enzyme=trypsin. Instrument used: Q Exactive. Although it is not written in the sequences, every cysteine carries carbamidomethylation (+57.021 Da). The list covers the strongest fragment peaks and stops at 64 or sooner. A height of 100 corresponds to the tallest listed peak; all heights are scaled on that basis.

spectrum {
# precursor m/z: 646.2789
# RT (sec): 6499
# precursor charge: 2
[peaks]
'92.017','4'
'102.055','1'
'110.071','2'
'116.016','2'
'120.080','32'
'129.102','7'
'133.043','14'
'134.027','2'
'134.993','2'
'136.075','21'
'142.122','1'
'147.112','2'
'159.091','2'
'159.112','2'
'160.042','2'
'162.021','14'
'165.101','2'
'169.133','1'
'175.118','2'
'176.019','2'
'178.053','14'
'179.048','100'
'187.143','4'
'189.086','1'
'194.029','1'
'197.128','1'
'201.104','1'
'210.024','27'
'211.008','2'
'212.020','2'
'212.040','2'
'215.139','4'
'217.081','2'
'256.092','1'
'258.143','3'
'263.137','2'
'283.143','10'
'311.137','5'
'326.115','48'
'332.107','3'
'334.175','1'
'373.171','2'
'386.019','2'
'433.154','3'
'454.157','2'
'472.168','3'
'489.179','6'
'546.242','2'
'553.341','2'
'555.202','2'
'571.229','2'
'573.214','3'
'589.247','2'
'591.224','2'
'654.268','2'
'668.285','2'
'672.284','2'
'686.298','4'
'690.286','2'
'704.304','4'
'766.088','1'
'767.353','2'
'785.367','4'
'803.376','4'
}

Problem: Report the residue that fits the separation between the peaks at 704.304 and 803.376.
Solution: The separation is 99.072, consistent with valine (V) at residue mass 99.068.

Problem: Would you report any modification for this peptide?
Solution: No modification to report.

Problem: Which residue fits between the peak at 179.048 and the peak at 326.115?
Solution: Between the peaks lies a gap of 147.067, matching phenylalanine (F), for which the residue mass is 147.068.

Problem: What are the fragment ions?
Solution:
179.048  y1 +C
326.115  y2 +F
489.179  y3 +Y
215.139  b2 +LT
546.242  b5 +SED
704.304  b7 +SA
803.376  b8 +V
197.128  b2-H2O
686.298  b7-H2O
785.367  b8-H2O
187.143  a2
189.086  int TS
217.081  int SE
258.143  int SAV
263.137  int VY
283.143  int YF-CO
311.137  int YF
332.107  int SED
334.175  int AVY
373.171  int DSAV
433.154  int TSED
102.055  imm E
120.080  imm F
133.043  imm C(cam)
136.075  imm Y

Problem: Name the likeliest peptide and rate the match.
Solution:
* LTSEDSAVYFC - 99%